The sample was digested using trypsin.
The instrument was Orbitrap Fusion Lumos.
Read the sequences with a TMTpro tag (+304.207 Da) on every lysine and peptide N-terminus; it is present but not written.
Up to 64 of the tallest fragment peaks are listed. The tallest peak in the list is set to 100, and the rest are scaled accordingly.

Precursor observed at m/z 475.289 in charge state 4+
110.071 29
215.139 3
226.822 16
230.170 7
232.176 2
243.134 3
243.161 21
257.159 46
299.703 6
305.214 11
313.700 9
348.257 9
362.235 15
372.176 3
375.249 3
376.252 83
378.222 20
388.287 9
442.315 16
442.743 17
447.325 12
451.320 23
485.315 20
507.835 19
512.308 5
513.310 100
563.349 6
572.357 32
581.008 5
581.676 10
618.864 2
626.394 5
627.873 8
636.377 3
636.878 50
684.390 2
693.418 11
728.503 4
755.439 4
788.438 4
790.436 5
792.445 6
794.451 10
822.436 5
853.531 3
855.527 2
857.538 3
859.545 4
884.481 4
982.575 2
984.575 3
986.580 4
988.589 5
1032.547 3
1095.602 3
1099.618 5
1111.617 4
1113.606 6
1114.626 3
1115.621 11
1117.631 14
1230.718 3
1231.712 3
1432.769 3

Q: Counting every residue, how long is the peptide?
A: Number of residues: 8.

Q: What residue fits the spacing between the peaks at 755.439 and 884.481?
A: The peaks are 129.042 apart, matching glutamate (E) with residue mass 129.043.

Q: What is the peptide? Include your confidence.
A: AHIEEMKK
Reliability: 0.99

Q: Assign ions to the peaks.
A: 513.310 (b2); 376.252 (b1); 636.878 (y5(2+)); 257.159 (b2(2+)); 572.357 (y4(2+)); 110.071 (Imm-H); 451.320 (y1); 485.315 (a2); 378.222 (b4(2+)); 507.835 (y3(2+)); 442.743 (b5(2+)); 442.315 (y2(2+)); 693.418 (y6(2+)); 305.214 (tag ion); 348.257 (a1); 313.700 (b3(2+)); 627.873 (y5-H2O(2+)); 563.349 (y4-H2O(2+)); 626.394 (b3); 822.436 (internal EEMK); 884.481 (b5); 755.439 (b4); 243.134 (internal IE); 372.176 (internal IEE); 215.139 (internal IE-CO)

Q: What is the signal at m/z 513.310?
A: The ion b2 accounts for m/z 513.310: the first 2 residues (AH), charge 1+.

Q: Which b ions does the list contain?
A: b1, b2, b3, b4 and b5.

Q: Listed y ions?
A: y1, y2, y3, y4, y5 and y6.